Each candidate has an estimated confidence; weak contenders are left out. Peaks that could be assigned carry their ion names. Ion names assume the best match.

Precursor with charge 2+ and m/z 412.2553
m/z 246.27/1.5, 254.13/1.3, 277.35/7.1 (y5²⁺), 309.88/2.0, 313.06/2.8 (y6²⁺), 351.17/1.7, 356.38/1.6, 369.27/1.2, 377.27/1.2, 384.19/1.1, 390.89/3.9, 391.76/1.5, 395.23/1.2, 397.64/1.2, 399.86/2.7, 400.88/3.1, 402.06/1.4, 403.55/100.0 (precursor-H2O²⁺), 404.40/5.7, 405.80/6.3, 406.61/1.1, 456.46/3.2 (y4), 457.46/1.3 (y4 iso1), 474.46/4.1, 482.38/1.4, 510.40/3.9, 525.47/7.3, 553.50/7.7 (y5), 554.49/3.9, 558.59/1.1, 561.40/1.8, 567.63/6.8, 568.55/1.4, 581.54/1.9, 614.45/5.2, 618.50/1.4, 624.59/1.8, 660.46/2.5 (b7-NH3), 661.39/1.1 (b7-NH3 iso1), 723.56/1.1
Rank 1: QAAPPIVK - highly likely, 90%
Chemical formula: C38H66N10O10; Monoisotopic mass: 822.4963 Da; Precursor mass error: -0.4 ppm; Intensity explained: 60%; From protein: MI domain-containing protein (SELMODRAFT_437322, D8QQ64); Position in protein: 171-178; Organism: Selaginella moellendorffii; Observed mass: 822.496 Da

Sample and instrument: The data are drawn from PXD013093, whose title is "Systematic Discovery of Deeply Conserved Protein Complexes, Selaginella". The sample under study is from Selaginella moellendorffii. The sample: run type: fraction series; material: green tissue; extract: native protein extract, size exclusion chromatography; fraction: SEC fraction 05. For digestion, trypsin was used. The measurements were made on Orbitrap Fusion Lumos. Expect fragment mass errors of up to 0.5 m/z.